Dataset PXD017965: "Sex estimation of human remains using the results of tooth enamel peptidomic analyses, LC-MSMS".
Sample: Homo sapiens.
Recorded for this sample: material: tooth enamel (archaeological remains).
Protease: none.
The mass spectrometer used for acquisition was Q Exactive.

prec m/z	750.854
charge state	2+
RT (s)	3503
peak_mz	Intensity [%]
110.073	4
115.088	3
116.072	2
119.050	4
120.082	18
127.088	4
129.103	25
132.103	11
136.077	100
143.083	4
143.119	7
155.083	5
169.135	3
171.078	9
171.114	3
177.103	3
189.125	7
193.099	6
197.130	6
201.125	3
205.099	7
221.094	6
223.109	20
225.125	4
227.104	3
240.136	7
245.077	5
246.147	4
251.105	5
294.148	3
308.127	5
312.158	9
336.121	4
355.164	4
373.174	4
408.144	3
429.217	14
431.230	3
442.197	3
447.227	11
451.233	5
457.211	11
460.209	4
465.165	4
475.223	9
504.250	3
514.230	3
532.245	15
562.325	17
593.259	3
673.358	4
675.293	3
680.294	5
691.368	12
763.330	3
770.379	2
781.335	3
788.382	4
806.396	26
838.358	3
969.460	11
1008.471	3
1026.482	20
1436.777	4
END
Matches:
- [Gln->pyro-Glu]-QLSYGYDEKSTGGI | 90%
PTMs: cyclisation to pyroglutamate on the N-terminus | Bonds covered: 10 of 13 | Source protein: Collagen alpha-1(I) chain (COL1A1, P02452) | Location: 162-175 | Taxon: Homo sapiens | Observed mass: 1499.693 Da
Annotated peaks:
y1	132.10
immonium Y	136.08
y2-H2O	171.11
y2	189.13
YG-CO internal	193.10
a2	197.13
LS internal	201.13
YG internal	221.09
SY-CO internal	223.11
b2	225.13
DE internal	245.08
y3	246.15
SY internal	251.11
b3-H2O	294.15
SYG internal	308.13
b3	312.16
GYD internal	336.12
DEK-H2O internal	355.16
DEK internal	373.17
YDE internal	408.14
a4	447.23
b4-H2O	457.21
DEKS internal	460.21
GYDE internal	465.17
b4	475.22
a5	504.25
b5-H2O	514.23
b5	532.25
y6	562.33
y7-H2O	673.36
y7	691.37
y8-H2O	788.38
y8	806.40
y9	969.46
y10-H2O	1008.47
y10	1026.48